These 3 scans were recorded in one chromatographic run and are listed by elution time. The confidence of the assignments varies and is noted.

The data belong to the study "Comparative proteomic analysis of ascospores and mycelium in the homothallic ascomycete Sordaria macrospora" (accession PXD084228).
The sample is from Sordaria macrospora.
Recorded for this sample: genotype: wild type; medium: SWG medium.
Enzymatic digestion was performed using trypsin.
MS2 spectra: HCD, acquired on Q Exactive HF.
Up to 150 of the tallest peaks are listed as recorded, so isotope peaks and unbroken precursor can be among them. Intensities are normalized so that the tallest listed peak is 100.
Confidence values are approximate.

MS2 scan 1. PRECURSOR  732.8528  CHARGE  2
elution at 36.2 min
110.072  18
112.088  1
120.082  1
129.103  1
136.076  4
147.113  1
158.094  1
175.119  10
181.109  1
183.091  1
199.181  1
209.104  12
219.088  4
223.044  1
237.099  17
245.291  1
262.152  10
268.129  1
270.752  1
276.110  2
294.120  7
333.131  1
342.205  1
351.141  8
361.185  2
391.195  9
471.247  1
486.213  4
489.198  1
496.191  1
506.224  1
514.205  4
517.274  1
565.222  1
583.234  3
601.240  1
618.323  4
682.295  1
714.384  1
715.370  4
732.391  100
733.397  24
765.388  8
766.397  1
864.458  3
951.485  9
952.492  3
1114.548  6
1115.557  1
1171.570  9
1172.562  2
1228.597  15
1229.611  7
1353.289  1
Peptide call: (fo)-AHGGYSVFTGVGER
Confidence in the match: 90%
Formula: C64H93N19O21 | Monoisotopic mass: 1463.6793 Da | Cleavages seen: 10 of 13 | Taxon: Sordaria macrospora
Fragment assignments: y1 +R (175.119); y3 +GE (361.185); y5 +GV (517.274); y6 +T (618.323); y7 +F (765.388); y8 +V (864.458); y9 +S (951.485); y10 +Y (1114.548); y11 +G (1171.570); y12 +G (1228.597); b2 +(fo)-AH (237.099); b3 +G (294.120); b4 +G (351.141); b5 +Y (514.205); b6 +S (601.240); y1-NH3 (158.094); b2-H2O (219.088); b3-H2O (276.110); b4-H2O (333.131); b5-H2O (496.191); b6-H2O (583.234); b7-H2O (682.295); a2 (209.104); a5 (486.213); immonium H (110.072); immonium R-NH3 (112.088); immonium F (120.082); immonium Y (136.076); y7 isotope (766.397); y9 isotope (952.492); y10 isotope (1115.557); y12 isotope (1229.611)

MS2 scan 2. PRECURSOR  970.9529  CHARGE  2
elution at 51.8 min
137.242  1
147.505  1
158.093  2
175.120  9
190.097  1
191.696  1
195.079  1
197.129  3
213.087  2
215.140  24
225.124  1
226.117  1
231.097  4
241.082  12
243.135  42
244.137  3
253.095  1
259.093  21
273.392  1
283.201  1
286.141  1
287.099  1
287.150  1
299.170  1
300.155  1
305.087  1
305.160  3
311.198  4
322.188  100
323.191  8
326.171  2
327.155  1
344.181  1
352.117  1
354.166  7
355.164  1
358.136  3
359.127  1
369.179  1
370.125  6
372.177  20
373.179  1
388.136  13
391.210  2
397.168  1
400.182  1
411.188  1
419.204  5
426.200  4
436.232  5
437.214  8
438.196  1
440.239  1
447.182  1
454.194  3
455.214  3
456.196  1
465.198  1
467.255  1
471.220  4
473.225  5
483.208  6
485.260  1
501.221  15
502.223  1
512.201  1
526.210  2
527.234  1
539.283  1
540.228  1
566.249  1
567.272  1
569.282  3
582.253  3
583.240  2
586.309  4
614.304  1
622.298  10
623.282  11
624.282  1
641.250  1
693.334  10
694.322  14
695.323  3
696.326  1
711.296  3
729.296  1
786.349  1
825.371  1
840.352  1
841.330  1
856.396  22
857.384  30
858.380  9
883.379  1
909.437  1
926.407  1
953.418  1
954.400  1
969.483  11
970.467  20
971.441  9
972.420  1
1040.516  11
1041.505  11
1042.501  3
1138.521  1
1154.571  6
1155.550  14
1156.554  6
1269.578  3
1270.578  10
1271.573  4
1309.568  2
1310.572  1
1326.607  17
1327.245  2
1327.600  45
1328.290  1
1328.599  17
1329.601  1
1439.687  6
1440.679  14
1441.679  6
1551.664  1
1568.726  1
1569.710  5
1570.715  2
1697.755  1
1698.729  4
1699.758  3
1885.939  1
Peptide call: IEEELGDNAIYAGEN(deam)FR
Confidence in the match: 98%
Formula: C84H125N21O32 | Monoisotopic mass: 1939.8800 Da | Cleavages seen: 13 of 16 | Taxon: Sordaria macrospora
Fragment assignments: y1 +R (175.120); y2 +F (322.188); y3 +N(deam) (437.214); y5 +GE (623.282); y6 +A (694.322); y7 +Y (857.384); y9 +AI (1041.505); y10 +N (1155.550); y11 +D (1270.578); y12 +G (1327.600); y13 +L (1440.679); y14 +E (1569.710); b2 +IE (243.135); b3 +E (372.177); b4 +E (501.221); b5 +L (614.304); b7 +GD (786.349); y1-NH3 (158.093); y2-NH3 (305.160); y3-H2O (419.204); y7-NH3 (840.352); y10-NH3 (1138.521); y12-H2O (1309.568); b2-H2O (225.124); b3-H2O (354.166); b4-H2O (483.208); b8-NH3 (883.379); b9-H2O (953.418); b9-NH3 (954.400); a2 (215.140); a3 (344.181); a4 (473.225); a5 (586.309); internal-EE-CO (231.097); internal-EE-H2O (241.082); internal-EE (259.093); internal-LGD (286.141); internal-GDN (287.099); internal-NAI (299.170); internal-ELG (300.155); internal-GDNA (358.136); internal-EEE-H2O (370.125); internal-EEE (388.136); internal-LGDN (400.182); b2 isotope (244.137); y2 isotope (323.191); b3 isotope (373.179); b4 isotope (502.223); y5 isotope (624.282); y6 isotope (695.323); y6 2nd isotope (696.326); y7 isotope (858.380); y9 isotope (1042.501); y10 isotope (1156.554); y11 isotope (1271.573); y12-H2O isotope (1310.572); y12 isotope (1328.599); y12 2nd isotope (1329.601); y13 isotope (1441.679); y14 isotope (1570.715)

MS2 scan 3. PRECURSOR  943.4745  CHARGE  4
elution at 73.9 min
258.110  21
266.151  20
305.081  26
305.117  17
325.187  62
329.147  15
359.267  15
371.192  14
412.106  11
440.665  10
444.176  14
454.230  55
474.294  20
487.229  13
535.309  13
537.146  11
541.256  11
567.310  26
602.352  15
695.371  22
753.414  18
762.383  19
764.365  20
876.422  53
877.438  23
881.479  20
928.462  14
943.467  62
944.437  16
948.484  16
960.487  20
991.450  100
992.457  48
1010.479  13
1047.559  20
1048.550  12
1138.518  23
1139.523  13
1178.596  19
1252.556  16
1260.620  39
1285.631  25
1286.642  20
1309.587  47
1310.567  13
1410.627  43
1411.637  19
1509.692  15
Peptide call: VSPVQELQMTTVLDANVHNLAVTGNFDNC(cam)QDIVK via the M+1 peak
Confidence in the match: 75%
Close rivals: VSPVQELQMTTVLDAN(deam)VHNLAVTGNFDNC(cam)QDIVK (confidence 5%); VSPVQELQMTTVLDANVHN(deam)LAVTGNFDNC(cam)QDIVK (confidence 5%)
Either deamidation, or the instrument picked a heavier isotope.
Taxon: Sordaria macrospora
Fragment assignments for the first candidate: y3 +IVK (359.267); y4 +D (474.294); y5 +Q (602.352); y6 +C(cam) (762.383); y7 +N (876.422); y8 +D (991.450); y9 +F (1138.518); y10 +N (1252.556); y11 +G (1309.587); y12 +T (1410.627); y13 +V (1509.692); b7 (753.414); b8 +Q (881.479); y8-H2O++ (487.229); b3-H2O (266.151); internal-QE (258.110); internal-PVQ (325.187); internal-QEL (371.192); internal-PVQE (454.230); internal-PVQEL (567.310); internal-PVQELQ (695.371); y8 isotope (992.457); y9 isotope (1139.523); y12 isotope (1411.637)